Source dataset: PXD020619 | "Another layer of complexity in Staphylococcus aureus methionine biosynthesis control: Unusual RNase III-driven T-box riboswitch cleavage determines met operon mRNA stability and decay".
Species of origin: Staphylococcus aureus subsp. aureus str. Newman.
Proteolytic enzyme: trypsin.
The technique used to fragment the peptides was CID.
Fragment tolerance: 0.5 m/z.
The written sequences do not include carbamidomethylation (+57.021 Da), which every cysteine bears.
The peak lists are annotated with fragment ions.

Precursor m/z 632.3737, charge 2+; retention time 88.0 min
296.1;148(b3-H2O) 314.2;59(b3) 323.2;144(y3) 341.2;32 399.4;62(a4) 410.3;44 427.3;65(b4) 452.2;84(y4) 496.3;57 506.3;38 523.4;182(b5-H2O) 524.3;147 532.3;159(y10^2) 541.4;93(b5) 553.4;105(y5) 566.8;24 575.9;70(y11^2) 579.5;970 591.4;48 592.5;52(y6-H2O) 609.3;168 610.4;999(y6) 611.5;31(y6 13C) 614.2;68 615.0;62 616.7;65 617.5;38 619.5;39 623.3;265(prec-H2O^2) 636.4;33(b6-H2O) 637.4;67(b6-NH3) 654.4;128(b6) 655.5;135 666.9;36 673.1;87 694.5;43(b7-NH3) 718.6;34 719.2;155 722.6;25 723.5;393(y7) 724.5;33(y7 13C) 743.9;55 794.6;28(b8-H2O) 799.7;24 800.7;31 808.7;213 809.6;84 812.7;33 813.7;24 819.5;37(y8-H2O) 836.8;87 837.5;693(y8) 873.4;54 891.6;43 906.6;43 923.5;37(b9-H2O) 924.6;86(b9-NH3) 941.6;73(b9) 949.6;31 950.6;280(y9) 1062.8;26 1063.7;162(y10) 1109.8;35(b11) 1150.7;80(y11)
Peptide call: ISLLNIGTEPAK(+8.01) (confidence 99%)
Modifications: a heavy SILAC label on K12; Theoretical neutral mass: 1262.7326 Da; Matched intensity: 61%; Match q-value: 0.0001; Neutral mass: 1262.733 Da